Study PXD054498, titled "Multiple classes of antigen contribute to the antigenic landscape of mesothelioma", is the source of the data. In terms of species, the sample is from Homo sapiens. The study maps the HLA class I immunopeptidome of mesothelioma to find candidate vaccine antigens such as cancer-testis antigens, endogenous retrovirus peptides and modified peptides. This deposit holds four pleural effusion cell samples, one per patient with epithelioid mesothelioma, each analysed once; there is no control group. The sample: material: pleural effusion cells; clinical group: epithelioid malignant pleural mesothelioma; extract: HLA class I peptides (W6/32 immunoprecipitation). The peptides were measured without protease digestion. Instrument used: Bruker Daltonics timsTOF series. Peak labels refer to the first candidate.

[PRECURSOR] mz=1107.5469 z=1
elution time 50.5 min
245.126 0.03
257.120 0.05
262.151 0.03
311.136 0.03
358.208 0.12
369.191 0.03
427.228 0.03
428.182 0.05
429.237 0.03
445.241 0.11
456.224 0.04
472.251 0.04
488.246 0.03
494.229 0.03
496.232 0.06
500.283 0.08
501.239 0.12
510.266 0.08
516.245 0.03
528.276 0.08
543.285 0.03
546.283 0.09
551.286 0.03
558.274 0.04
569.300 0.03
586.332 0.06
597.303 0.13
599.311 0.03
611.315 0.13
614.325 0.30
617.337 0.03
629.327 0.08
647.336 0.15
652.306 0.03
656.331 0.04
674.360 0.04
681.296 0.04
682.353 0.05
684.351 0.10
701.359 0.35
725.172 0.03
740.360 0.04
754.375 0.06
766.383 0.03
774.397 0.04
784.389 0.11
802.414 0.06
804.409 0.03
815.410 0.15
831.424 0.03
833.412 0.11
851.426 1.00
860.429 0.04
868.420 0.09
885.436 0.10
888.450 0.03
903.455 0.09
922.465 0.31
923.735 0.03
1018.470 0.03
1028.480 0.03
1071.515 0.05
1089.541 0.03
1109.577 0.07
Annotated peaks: 494.229: y4, 754.375: y6 +FL, 851.426: y7 +P, 922.465: y8 +A, 257.120: b3 +NAA, 501.239: b5 +PF, 614.325: b6 +L, 701.359: b7 +S, 802.414: b8 +T, 903.455: b9 +T, 833.412: y7-H2O, 597.303: b6-NH3, 784.389: b8-H2O, 885.436: b9-H2O, 586.332: a6, 1089.541: prec-H2O, 245.126: int. PF, 358.208: int. PFL, 445.241: int. PFLS, 546.283: int. PFLST, 647.336: int. PFLSTT
Possible identities: {"NAAPFLSTTW": "high"}
Monoisotopic mass: 1106.5397 Da | Share of listed intensity explained: 62% | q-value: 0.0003 | Organism: Homo sapiens | Neutral mass: 1106.540 Da | Order taken from the database: N1-A2